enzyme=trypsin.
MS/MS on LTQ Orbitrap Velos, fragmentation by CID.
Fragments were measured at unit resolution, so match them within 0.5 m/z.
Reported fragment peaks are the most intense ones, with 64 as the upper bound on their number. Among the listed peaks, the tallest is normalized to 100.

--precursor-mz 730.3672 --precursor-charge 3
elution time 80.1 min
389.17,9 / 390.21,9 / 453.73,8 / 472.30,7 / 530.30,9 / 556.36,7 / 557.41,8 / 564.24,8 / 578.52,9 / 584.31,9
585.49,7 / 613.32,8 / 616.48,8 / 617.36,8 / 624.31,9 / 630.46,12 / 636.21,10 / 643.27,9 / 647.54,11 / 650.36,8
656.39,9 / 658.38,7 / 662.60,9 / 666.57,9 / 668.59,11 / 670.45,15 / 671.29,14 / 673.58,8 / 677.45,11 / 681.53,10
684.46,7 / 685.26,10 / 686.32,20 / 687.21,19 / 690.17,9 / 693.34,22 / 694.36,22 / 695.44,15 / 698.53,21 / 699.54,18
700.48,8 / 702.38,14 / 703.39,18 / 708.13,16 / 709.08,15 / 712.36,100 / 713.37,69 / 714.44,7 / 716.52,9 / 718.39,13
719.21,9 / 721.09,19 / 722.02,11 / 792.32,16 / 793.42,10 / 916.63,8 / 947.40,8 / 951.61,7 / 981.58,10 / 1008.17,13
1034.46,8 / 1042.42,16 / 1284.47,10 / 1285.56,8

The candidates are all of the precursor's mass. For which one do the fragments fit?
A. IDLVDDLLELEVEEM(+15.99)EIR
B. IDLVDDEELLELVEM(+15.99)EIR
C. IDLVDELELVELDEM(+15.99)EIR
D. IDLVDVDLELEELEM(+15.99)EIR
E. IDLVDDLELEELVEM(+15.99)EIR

B; IDLVDDEELLELVEM(+15.99)EIR. Looking at matched b and y ions, we get 5 for A, 11 for B, 4 for C, 3 for D and 9 for E.

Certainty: 99%
Marked peaks:
| m/z | ion |
|---|---|
| 564.24 | y4 |
| 693.34 | y5 |
| 792.32 | y6 |
| 1034.46 | y8 |
| 556.36 | b5 |
| 1042.42 | b9 |
| 578.52 | b10 2+ |
| 1284.47 | b11 |
| 951.61 | b16 2+ |
| 1008.17 | b17 2+ |
| 643.27 | a6 or b11 2+ |
| 793.42 | y6 M+1 |
| 1285.56 | b11 M+1 |